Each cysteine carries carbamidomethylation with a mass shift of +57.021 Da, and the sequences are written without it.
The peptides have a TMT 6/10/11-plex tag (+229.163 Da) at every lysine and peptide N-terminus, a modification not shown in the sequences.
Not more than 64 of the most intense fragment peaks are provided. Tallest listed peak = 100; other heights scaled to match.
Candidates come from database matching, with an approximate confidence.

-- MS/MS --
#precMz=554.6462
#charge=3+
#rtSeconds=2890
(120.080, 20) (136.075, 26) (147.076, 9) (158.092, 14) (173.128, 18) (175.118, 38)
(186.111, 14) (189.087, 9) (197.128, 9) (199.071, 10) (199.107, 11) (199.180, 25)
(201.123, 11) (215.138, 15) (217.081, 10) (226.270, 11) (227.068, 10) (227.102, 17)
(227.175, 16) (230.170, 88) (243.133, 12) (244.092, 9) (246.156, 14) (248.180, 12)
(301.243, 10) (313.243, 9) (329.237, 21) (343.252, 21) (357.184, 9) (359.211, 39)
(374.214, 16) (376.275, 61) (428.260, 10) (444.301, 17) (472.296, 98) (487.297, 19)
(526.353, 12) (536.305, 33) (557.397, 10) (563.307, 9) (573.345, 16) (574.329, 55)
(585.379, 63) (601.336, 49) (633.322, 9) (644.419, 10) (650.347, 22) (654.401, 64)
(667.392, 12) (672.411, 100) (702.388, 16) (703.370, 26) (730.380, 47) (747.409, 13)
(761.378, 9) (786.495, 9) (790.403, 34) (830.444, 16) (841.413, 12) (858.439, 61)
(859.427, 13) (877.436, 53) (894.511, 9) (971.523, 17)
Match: ELLSISSESLQAR
Match probability: 99%
Formula: C68[13C]4H125N18[15N]O25 | Error: -1.9 ppm | Explained intensity: 56% | Bond coverage: 12 of 12 | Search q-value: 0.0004 | Organism: Homo sapiens | Order not shown by the fragments: none
Explained peaks: 158.09 (y1-NH3) | 173.13 (internal-LS-CO) | 175.12 (y1) | 189.09 (internal-SE-CO) | 199.07 (internal-SE-H2O) | 199.18 (internal-LL-CO) | 201.12 (internal-LS) | 217.08 (internal-SE) | 227.18 (internal-LL) | 230.17 (whole tag) | 246.16 (y2) | 357.18 (y3-NH3) | 359.21 (b1) | 374.21 (y3) | 444.30 (a2) | 472.30 (b2) | 487.30 (y4) | 574.33 (y5) | 585.38 (b3) | 644.42 (a4) | 654.40 (b4-H2O) | 672.41 (b4) | 703.37 (y6) | 790.40 (y7) | 859.43 (y8-H2O) | 877.44 (y8)

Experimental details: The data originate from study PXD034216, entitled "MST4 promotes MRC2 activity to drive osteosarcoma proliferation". Sample organism: Homo sapiens. Recorded for this sample: strain: SaOS-2; material: osteosarcoma cells; tmt mix: MST4 overexpression and empty vector control, three replicates each. Protein digestion was performed with trypsin. MS instrument: Orbitrap Fusion | fragmentation: HCD.